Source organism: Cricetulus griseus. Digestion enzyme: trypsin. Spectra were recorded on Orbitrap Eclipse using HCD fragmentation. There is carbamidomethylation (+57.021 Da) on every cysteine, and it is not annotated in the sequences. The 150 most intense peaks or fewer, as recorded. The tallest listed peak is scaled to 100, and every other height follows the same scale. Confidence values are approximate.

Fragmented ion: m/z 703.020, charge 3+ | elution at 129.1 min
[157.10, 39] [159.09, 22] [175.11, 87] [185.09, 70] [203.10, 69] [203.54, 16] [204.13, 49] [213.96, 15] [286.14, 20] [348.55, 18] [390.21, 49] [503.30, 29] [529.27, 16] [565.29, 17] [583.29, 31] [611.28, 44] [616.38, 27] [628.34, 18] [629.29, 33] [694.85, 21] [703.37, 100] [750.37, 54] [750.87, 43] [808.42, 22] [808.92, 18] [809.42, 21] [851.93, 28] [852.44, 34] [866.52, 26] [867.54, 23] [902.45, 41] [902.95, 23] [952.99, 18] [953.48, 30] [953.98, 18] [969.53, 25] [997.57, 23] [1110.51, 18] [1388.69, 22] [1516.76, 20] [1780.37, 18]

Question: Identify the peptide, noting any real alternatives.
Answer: TTTTSVQDEFMHLLLWGK
Posterior probability: 0.99
Other candidates: none close

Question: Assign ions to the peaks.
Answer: immonium W 159.09; a2 175.11; b2-H2O 185.09; b2 203.10; y2 204.13; b3-H2O 286.14; y3 390.21; y4 503.30; y5 616.38; y10-H2O++ 628.34; y11++ 694.85; y12-NH3++ 750.37; y12-NH3++ iso1 750.87; y13++ 808.42; y13++ iso1 808.92; y13++ iso2 809.42; y14++ 851.93; y14++ iso1 852.44; y7 866.52; y15++ 902.45; y15++ iso1 902.95; y16++ 952.99; y8 997.57; b10 1110.51; y11 1388.69; y12 1516.76